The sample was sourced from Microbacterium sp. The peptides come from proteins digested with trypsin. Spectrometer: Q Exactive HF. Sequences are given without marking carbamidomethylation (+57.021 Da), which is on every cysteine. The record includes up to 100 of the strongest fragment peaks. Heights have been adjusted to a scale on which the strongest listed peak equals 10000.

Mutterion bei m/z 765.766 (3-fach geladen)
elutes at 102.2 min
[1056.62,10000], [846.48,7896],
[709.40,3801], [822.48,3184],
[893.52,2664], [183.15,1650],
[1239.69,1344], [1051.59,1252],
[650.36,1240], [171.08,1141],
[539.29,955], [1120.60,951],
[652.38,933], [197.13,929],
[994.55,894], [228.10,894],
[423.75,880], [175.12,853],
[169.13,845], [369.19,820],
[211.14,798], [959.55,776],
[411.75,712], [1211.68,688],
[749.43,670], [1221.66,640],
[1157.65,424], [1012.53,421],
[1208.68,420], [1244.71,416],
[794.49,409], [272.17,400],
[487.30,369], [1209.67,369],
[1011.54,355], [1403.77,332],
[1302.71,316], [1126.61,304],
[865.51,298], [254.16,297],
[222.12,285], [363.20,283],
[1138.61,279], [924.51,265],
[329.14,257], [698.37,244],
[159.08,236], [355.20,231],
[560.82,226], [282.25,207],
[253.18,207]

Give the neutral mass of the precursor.
(m/z − 1.00728) × 3 = 2294.276 Da.

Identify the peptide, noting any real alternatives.
RPDAVLGLATGSTPLPVYQALR, probability 99%

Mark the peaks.
y9 1056.62, y7 846.48, b7 709.40, b8 822.48, b9 893.52, PL-CO internal 183.15, b13 1239.69, b11 1051.59, y5 650.36, b5 539.29, b12-H2O 1120.60, b6 652.38, PV internal 197.13, b10 994.55, y7^2 423.75, y1 175.12, PV-CO internal 169.13, b3 369.19, PL internal 211.14, y8 959.55, b8^2 411.75, a13 1211.68, y6 749.43, b13-H2O 1221.66, y10 1157.65, y11 1244.71, a8 794.49, y4 487.30, b2 254.16, b12 1138.61, TG internal 159.08, b7^2 355.20, b12-H2O^2 560.82

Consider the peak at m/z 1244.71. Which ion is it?
m/z 1244.71 is y11: the last 11 residues (STPLPVYQALR), charge 1+.

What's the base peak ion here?
The peak at m/z 1056.62 comes from y9, that is, the last 9 residues (PLPVYQALR), charge 1+.